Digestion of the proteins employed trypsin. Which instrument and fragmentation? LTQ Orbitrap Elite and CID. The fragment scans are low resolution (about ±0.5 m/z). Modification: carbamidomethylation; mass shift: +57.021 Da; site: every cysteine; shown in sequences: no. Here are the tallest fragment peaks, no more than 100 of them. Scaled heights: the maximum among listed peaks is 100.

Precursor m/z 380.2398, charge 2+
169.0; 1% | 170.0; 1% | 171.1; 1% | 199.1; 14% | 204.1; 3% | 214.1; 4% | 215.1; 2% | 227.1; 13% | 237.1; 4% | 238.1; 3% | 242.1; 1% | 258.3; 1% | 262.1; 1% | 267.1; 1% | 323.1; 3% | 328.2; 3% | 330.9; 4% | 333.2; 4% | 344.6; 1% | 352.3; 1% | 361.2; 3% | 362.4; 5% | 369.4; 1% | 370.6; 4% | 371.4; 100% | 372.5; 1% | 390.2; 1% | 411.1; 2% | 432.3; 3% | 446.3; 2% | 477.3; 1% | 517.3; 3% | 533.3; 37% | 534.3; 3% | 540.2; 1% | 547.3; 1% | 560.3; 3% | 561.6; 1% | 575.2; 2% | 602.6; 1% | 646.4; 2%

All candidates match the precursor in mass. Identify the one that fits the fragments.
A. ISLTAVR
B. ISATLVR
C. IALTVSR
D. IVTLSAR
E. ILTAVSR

(E)

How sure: almost certain
Peaks accounted for:
a2+ 199.1
b2+ 227.1
b3+ 328.2
y3+ 361.2
precursor-H2O++ 371.4
y4+ 432.3
y5+ 533.3
y5+ isotope 534.3